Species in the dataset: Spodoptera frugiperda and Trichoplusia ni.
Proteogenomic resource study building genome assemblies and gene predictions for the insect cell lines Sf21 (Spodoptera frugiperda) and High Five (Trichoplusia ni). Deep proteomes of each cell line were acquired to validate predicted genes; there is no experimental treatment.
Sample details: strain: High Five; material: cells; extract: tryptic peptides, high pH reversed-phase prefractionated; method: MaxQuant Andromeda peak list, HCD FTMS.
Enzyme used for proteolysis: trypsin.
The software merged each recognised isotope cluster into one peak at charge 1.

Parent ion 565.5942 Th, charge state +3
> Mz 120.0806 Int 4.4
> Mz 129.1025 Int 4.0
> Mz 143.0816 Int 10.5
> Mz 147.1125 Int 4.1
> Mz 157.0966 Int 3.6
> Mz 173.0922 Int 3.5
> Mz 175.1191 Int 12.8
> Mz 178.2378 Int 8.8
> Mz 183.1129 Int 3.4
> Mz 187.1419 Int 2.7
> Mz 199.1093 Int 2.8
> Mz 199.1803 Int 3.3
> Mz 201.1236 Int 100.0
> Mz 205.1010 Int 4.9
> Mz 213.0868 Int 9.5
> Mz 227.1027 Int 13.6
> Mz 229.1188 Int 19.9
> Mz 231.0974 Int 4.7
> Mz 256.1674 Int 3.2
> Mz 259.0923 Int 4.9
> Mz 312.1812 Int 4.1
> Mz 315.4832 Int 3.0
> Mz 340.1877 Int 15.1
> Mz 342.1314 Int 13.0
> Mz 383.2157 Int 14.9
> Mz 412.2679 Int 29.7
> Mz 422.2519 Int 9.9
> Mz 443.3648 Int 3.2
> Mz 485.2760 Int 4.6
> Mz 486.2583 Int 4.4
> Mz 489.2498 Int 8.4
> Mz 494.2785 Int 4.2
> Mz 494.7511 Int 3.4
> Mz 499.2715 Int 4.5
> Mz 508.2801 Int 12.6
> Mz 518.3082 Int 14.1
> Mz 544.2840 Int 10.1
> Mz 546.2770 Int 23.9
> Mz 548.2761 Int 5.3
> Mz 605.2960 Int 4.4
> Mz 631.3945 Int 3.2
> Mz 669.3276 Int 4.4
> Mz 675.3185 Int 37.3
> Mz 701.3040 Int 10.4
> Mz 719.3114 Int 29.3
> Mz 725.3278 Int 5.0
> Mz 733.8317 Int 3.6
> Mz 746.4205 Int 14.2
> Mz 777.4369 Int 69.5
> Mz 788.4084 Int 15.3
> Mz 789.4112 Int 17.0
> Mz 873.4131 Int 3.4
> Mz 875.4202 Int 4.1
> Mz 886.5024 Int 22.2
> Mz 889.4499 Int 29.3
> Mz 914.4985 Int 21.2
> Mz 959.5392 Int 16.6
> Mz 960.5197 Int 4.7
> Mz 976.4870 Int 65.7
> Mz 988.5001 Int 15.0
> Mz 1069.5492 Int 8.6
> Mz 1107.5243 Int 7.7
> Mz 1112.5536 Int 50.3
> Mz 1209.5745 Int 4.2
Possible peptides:
1) DLEETMSTLEYAHR (prob. 99%)
Mods: none; Molecular formula: C71H111N19O27S; Theoretical neutral mass: 1693.7618 Da; Explained intensity: 39%; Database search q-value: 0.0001
Ion assignments:
175.1191: y(1) +R
312.1812: y(2) +H
383.2157: y(3) +A
546.2770: y(4) +Y
675.3185: y(5) +E
788.4084: y(6) +L
889.4499: y(7) +T
976.4870: y(8) +S
1107.5243: y(9) +M
733.8317: y(12)²⁺ +EET
229.1188: b(2) +DL
725.3278: y(12)-NH3²⁺
201.1236: a(2)